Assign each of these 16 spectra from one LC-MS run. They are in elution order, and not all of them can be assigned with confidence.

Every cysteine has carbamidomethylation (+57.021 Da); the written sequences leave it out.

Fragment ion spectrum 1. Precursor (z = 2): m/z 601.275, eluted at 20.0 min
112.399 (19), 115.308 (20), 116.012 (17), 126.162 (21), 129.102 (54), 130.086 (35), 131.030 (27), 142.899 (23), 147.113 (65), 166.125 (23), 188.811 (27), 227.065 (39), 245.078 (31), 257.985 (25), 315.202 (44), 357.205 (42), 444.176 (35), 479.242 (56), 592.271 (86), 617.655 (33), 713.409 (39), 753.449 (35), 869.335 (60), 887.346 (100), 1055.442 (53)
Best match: EDEDQRNPAK
Confidence in the match: medium
Other candidates: none
Measured neutral mass: 1200.535 Da
Fragment annotation: 147.113 y_1 | 315.202 y_3 | 713.409 y_6 | 357.205 y_6^2 | 479.242 y_8^2 | 245.078 b_2 | 887.346 b_7 | 444.176 b_7^2 | 1055.442 b_9 | 129.102 y_1-18 | 130.086 y_1-17 | 227.065 b_2-18 | 869.335 b_7-18 | 592.271 parent-18^2

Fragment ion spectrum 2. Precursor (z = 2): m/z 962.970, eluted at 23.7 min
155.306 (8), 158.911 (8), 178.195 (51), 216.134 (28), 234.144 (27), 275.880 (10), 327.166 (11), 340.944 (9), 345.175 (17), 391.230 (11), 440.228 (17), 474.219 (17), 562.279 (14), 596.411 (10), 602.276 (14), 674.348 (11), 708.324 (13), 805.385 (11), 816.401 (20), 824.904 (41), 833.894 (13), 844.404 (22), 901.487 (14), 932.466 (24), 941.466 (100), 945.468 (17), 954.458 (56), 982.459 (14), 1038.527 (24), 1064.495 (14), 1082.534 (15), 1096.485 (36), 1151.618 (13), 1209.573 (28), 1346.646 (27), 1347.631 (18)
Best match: SKEEQELHDIHSTRSK via the M+1 peak
Confidence in the match: fairly high
Other candidates: none
Protein match: Neuronal membrane glycoprotein M6-a (GPM6A, P51674)
Measured neutral mass: 1923.925 Da (M+1 peak)
Fragment annotation: 234.144 y_2 | 216.134 b_2 | 345.175 b_3 | 474.219 b_4 | 602.276 b_5 | 844.404 b_7 | 1096.485 b_9 | 1209.573 b_10 | 1346.646 b_11 | 327.166 b_3-18 | 708.324 b_12-18^2

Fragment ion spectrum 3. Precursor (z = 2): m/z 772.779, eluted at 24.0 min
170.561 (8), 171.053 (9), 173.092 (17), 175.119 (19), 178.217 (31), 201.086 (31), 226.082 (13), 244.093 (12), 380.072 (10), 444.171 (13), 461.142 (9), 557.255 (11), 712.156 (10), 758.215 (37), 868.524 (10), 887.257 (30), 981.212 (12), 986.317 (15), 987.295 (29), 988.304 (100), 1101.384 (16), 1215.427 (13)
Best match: unassigned
Measured neutral mass: 1543.543 Da

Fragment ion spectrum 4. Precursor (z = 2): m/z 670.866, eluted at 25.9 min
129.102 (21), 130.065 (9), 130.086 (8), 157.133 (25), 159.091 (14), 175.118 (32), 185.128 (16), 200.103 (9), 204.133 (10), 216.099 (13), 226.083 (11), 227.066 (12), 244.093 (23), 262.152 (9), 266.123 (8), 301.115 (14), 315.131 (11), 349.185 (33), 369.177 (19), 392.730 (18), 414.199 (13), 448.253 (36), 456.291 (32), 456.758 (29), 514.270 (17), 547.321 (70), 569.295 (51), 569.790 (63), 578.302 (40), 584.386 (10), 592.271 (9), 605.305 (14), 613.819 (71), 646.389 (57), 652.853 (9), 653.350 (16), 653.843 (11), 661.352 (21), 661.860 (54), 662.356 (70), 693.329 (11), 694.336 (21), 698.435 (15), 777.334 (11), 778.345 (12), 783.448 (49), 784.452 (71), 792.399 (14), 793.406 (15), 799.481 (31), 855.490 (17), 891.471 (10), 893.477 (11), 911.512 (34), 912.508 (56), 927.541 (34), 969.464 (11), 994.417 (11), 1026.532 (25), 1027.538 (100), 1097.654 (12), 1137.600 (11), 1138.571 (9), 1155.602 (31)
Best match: QN[+0.9840]GIQTNKPALR
Confidence in the match: high
Other candidates: none
Protein match: Syntaxin-5 (STX5, Q13190)
Measured neutral mass: 1339.717 Da
Fragment annotation: 175.118 y_1 | 456.291 y_4 | 584.386 y_5 | 698.435 y_6 | 799.481 y_7 | 927.541 y_8 | 1097.654 y_10 | 244.093 b_2 | 301.115 b_3 | 414.199 b_4 | 226.083 b_2-18 | 227.066 b_2-17 | 216.099 a_2 | 661.860 parent-18^2 | 662.356 parent-17^2

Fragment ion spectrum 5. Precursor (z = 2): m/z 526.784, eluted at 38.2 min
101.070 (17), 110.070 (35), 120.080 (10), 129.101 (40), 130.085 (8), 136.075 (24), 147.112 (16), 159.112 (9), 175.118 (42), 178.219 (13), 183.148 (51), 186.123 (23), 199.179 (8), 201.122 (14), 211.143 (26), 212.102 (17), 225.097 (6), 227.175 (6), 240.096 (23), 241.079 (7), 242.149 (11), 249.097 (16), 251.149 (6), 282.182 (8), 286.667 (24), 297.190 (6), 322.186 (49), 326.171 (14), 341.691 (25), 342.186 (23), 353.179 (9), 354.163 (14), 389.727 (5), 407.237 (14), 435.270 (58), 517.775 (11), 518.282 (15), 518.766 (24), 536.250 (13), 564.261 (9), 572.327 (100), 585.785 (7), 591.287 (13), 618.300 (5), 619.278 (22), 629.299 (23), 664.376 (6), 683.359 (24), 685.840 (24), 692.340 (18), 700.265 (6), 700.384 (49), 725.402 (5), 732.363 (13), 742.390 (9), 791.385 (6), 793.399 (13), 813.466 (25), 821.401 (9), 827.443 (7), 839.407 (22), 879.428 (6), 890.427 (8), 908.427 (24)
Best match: QE[-18.0106]IQHLFR
Confidence in the match: fairly high
Other candidates: none
Protein match: Dolichyl-diphosphooligosaccharide--protein glycosyltransferase subunit 2 (RPN2, P04844)
Measured neutral mass: 1051.553 Da
Fragment annotation: 175.118 y_1 | 322.186 y_2 | 435.270 y_3 | 572.327 y_4 | 286.667 y_4^2 | 700.384 y_5 | 813.466 y_6 | 407.237 y_6^2 | 240.096 b_2 | 353.179 b_3 | 618.300 b_5 | 683.359 y_5-17 | 342.186 y_5-17^2 | 101.070 a_1 | 212.102 a_2 | 517.775 parent-18^2 | 242.149 IQ internal | 251.149 HL internal | 110.070 imm. H | 120.080 imm. F

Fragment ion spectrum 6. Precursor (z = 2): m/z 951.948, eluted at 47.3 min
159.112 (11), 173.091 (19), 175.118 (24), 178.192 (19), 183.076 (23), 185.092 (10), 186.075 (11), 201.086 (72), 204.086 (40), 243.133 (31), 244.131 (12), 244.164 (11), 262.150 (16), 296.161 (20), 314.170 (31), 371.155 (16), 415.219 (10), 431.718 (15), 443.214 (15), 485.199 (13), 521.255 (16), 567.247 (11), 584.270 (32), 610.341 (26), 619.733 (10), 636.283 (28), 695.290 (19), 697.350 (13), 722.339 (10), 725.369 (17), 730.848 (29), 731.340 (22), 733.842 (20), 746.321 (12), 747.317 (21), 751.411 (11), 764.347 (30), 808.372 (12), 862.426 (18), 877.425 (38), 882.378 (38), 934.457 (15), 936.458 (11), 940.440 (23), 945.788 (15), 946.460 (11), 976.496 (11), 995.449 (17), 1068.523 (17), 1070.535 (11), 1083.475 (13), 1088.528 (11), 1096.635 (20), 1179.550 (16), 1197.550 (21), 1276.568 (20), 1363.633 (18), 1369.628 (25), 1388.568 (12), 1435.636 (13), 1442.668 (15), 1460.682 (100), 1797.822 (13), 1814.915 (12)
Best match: EALEPSGENVIQN[+0.9840]KESTG
Confidence in the match: high
Other candidates: none
Protein match: Erlin-1 (ERLIN1, O75477)
Measured neutral mass: 1901.881 Da
Fragment annotation: 521.255 y_5 | 636.283 y_6 | 764.347 y_7 | 877.425 y_8 | 976.496 y_9 | 1363.633 y_13 | 1460.682 y_14 | 730.848 y_14^2 | 201.086 b_2 | 314.170 b_3 | 443.214 b_4 | 747.317 y_7-17 | 1442.668 y_14-18 | 722.339 y_14-17^2 | 183.076 b_2-18 | 296.161 b_3-18 | 173.091 a_2 | 415.219 a_4 | 371.155 EPSG internal | 485.199 PSGEN internal | 584.270 PSGENV internal

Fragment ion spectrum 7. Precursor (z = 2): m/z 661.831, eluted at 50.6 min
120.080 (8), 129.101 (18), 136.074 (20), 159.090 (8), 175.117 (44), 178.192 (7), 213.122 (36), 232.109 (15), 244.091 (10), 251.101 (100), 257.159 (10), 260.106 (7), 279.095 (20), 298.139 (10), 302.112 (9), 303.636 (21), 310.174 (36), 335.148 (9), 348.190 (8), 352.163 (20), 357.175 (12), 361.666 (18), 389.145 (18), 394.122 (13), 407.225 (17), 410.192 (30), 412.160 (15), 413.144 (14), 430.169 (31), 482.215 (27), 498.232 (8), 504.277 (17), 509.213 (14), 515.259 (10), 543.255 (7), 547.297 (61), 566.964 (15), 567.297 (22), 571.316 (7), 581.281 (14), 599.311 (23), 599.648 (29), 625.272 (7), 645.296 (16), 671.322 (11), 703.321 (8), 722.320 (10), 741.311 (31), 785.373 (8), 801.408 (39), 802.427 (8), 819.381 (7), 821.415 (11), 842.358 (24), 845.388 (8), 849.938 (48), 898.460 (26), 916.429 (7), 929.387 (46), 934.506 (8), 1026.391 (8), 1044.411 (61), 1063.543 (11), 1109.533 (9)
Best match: AAAPGPCPPPPPPP
Confidence in the match: fairly high
Other candidates: none
Protein match: Transmembrane glycoprotein NMB (GPNMB, Q14956)
Measured neutral mass: 1321.647 Da
Fragment annotation: 213.122 y_2 | 310.174 y_3 | 407.225 y_4 | 504.277 y_5 | 1109.533 y_11 | 625.272 b_7 | 722.320 b_8 | 819.381 b_9 | 916.429 b_10

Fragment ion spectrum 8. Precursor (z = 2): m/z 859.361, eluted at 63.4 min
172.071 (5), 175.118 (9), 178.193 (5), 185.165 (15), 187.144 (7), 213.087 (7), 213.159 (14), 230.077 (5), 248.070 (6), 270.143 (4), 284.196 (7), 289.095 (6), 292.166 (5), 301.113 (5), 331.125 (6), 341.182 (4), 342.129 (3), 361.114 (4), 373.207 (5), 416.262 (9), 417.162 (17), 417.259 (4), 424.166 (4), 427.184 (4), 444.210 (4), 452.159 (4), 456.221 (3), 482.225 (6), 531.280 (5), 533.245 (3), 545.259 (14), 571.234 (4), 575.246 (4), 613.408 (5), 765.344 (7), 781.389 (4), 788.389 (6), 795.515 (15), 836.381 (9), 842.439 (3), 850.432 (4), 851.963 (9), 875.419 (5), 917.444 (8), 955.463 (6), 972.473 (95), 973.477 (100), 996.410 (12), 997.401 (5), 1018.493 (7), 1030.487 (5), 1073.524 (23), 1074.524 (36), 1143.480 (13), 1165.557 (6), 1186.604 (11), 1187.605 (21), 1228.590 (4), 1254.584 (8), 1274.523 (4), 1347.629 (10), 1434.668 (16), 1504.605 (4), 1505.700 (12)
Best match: ITDNMFCAGYKPDEG
Confidence in the match: fairly high
Other candidates: none
Protein match: Prothrombin (F2, P00734)
Measured neutral mass: 1716.707 Da
Fragment annotation: 417.162 y_4 | 545.259 y_5 | 765.344 y_7 | 836.381 y_8 | 996.410 y_9 | 1143.480 y_10 | 1274.523 y_11 | 444.210 b_4 | 575.246 b_5 | 427.184 b_4-17 | 187.144 a_2

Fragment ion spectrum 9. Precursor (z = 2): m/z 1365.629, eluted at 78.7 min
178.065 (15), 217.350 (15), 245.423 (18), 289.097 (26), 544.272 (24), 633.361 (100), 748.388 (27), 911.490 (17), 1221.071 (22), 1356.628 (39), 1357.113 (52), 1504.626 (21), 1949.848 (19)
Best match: CQPIEFDATGNRDYAKDDPLEFK via the M+1 peak
Confidence in the match: low
Other candidates: none
Measured neutral mass: 2729.243 Da (M+1 peak)
Fragment annotation: 633.361 y_5 | 748.388 y_6 | 289.097 b_2 | 1356.628 parent-17^2

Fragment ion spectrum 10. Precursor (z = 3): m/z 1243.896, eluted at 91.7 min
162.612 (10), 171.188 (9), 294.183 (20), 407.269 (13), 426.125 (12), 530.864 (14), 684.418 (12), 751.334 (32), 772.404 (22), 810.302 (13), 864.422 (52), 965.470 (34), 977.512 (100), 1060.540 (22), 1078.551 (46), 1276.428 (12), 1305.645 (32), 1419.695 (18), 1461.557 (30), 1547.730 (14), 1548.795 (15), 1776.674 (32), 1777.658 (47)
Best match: KPEDWDEEMDGEWEPPVIQNP[+15.9949]EYKGEWKPR
Confidence in the match: very low
Other candidates: none
Measured neutral mass: 3728.666 Da
Fragment annotation: 772.404 y_6 | 1305.645 y_10 | 1419.695 y_11 | 1547.730 y_12 | 977.512 y_16^2 | 1461.557 b_12 | 1776.674 b_14 | 294.183 PPV internal

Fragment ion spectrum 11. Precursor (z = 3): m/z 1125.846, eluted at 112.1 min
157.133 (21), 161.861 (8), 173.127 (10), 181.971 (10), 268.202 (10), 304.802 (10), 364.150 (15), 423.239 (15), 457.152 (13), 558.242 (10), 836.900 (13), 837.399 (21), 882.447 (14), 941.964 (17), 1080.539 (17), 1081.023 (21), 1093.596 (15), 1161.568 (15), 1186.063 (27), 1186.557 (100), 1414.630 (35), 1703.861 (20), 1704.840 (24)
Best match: AIFDTPDEDPNYN[+0.9840]PLPEERPGGFAWGEGQR
Confidence in the match: low
Other candidates: AIFDTPDEDPN[+0.9840]YNPLPEERPGGFAWGEGQR - very low
The peaks do not settle the modification site.
Measured neutral mass: 3374.516 Da
Fragment annotation, taking the likeliest candidate: 836.900 y_15^2 | 941.964 y_17^2 | 1186.557 y_21^2 | 1414.630 y_25^2 | 157.133 a_2 | 364.150 FDT internal | 837.399 y_15^2 13C

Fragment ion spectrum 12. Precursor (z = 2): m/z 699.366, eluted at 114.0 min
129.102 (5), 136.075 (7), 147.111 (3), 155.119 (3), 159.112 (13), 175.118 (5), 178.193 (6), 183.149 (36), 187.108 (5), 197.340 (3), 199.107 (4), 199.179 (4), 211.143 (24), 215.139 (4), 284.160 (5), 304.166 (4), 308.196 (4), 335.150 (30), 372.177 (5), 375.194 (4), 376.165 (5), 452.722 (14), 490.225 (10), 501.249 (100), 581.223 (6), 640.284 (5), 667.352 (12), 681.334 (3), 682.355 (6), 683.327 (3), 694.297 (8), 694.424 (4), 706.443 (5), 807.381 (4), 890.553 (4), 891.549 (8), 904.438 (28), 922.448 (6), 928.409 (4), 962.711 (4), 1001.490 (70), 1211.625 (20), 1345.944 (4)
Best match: SVPLPPLIMN[+0.9840]CR
Confidence in the match: high
Other candidates: none
Protein match: Microfibrillar-associated protein 3-like (MFAP3L, O75121)
Measured neutral mass: 1396.717 Da
Fragment annotation: 175.118 y_1 | 335.150 y_2 | 694.297 y_5 | 807.381 y_6 | 904.438 y_7 | 452.722 y_7^2 | 1001.490 y_8 | 501.249 y_8^2 | 1211.625 y_10 | 187.108 b_2 | 284.160 b_3 | 159.112 a_2 | 183.149 PL-28 internal | 211.143 PL internal | 308.196 PLP internal | 667.352 PPLIMN[+0.9840] internal

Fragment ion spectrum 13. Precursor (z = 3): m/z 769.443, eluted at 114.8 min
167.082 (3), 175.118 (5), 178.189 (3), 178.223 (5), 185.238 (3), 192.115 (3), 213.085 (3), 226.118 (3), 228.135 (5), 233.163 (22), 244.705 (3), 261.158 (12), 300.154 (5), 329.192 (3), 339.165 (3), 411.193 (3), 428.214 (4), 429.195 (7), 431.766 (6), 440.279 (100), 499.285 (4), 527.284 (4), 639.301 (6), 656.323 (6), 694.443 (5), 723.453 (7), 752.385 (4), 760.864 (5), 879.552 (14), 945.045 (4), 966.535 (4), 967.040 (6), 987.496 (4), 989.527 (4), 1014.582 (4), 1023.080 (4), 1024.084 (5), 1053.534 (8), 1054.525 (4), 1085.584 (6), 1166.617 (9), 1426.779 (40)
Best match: unidentified
Measured neutral mass: 2305.307 Da

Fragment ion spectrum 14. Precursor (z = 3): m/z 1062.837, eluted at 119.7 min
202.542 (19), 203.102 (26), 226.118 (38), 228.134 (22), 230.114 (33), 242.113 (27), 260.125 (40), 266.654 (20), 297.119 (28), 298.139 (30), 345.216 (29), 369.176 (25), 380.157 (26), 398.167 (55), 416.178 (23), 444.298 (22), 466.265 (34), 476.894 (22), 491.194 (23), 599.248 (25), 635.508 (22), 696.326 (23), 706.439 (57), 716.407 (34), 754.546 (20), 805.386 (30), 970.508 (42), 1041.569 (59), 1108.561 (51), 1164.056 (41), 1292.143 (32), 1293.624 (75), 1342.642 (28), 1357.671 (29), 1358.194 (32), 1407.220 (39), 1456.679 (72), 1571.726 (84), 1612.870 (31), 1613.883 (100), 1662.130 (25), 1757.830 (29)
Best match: EGQTQVDTPQIGDMAYWSHPIDLHFATK via the M+1 peak
Confidence in the match: low
Other candidates: none
Measured neutral mass: 3185.489 Da (M+1 peak)
Fragment annotation: 466.265 y_4 | 716.407 y_6 | 1041.569 y_9 | 1164.056 y_20^2 | 416.178 b_4 | 297.119 b_3-18 | 398.167 b_4-18

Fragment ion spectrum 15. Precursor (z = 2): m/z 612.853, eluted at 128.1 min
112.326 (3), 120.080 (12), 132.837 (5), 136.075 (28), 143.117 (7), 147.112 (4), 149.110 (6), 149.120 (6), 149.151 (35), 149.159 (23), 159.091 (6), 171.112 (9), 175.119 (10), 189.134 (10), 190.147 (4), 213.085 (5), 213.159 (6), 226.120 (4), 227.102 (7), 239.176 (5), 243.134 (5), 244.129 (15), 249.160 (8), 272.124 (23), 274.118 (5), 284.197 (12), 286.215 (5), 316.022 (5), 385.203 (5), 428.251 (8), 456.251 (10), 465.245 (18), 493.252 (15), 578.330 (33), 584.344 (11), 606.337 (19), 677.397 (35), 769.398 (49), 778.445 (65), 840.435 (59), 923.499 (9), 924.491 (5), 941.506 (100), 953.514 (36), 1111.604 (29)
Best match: LGIYTVLFE[+14.0157]R
Confidence in the match: medium
Other candidates: LGIYTVLFER[+14.0157] - very low
The peaks do not settle the modification site.
Protein match: Mitochondrial 2-oxoglutarate/malate carrier protein (SLC25A11, Q02978)
Measured neutral mass: 1223.691 Da
Fragment annotation, taking the likeliest candidate: 175.119 y_1 | 465.245 y_3 | 578.330 y_4 | 677.397 y_5 | 778.445 y_6 | 941.506 y_7 | 1111.604 y_9 | 171.112 b_2 | 284.197 b_3 | 923.499 y_7-18 | 143.117 a_2 | 213.159 VL internal | 120.080 imm. F | 136.075 imm. Y

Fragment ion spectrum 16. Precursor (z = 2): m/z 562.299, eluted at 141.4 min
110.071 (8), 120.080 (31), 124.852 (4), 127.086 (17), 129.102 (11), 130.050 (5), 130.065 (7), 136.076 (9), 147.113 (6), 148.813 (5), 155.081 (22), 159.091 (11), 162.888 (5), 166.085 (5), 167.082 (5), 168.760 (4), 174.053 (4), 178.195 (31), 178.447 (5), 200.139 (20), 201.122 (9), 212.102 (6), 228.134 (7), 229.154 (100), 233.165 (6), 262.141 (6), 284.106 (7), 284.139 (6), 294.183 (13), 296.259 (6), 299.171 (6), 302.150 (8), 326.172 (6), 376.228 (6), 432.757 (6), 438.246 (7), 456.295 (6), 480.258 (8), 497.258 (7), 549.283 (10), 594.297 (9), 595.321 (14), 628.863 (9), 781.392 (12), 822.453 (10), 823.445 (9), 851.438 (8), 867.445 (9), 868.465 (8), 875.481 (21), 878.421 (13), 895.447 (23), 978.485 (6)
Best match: GPFPPVWNPI
Confidence in the match: high
Other candidates: none
Protein match: Amine oxidase [flavin-containing] B (MAOB, P27338)
Measured neutral mass: 1122.583 Da
Fragment annotation: 229.154 y_2 | 822.453 y_7 | 155.081 b_2 | 302.150 b_3 | 595.321 b_6 | 781.392 b_7 | 895.447 b_8 | 326.172 y_3-17 | 284.139 b_3-18 | 878.421 b_8-17 | 127.086 a_2 | 867.445 a_8 | 212.102 NP internal | 294.183 PPV internal | 480.258 PPVW internal | 120.080 imm. F | 159.091 imm. W

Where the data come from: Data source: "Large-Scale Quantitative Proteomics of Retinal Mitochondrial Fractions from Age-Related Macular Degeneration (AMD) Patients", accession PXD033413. Organism of origin: Homo sapiens. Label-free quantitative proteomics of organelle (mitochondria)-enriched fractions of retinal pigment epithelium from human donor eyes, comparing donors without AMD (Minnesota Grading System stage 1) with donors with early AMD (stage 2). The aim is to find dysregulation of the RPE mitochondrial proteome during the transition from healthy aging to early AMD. Sample details: material: retinal pigment epithelium, organelle-enriched fraction; clinical group: early AMD (Minnesota Grading System stage 2). Enzyme used for proteolysis: trypsin. Acquisition was done on Orbitrap Fusion Lumos.